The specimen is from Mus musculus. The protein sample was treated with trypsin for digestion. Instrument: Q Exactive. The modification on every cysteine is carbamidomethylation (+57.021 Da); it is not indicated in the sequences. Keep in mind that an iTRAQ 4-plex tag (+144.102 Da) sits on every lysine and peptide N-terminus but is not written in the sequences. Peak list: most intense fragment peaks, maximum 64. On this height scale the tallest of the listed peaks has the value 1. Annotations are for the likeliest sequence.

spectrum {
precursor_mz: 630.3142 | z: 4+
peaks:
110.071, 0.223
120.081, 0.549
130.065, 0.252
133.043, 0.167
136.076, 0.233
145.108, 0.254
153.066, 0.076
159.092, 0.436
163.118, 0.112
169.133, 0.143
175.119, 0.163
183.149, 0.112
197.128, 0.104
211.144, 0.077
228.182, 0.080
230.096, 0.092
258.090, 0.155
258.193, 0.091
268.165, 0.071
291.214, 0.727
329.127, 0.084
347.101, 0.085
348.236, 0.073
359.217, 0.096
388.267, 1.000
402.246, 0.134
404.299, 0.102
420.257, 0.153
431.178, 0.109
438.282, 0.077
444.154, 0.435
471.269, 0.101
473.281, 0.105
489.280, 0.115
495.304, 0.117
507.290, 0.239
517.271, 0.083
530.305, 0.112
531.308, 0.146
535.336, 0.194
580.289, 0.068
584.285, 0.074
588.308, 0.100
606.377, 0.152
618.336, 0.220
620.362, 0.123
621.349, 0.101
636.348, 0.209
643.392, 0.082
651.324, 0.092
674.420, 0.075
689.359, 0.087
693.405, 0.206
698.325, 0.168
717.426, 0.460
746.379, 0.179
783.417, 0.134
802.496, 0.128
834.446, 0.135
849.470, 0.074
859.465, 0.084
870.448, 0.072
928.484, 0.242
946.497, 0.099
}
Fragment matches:
ion	m/z
y1 +K	291.214
y2 +P	388.267
y3 +F	535.336
y4 +A	606.377
y6 +PV	802.496
b3 +AVS	402.246
b4 +S	489.280
b5 +F	636.348
b6 +F	783.417
b7 +S	870.448
b4-H2O	471.269
b5-H2O	618.336
internal PVA	268.165
internal PCA	329.127
internal CAD	347.101
internal PCAD	444.154
immonium F	120.081
immonium C(cam)	133.043
tag ion	145.108
First choice: AVSSFFSGSCVPCADPVAFPK
Match confidence: almost certain
Not ruled out: none in contention
Calculated monoisotopic mass: 2517.2276 Da | Error: +0.0 ppm | Intensity explained: 44% | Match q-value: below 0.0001 | Neutral mass: 2517.228 Da | Residues the ladder does not order: A1-S3, G8-D15, P16-V17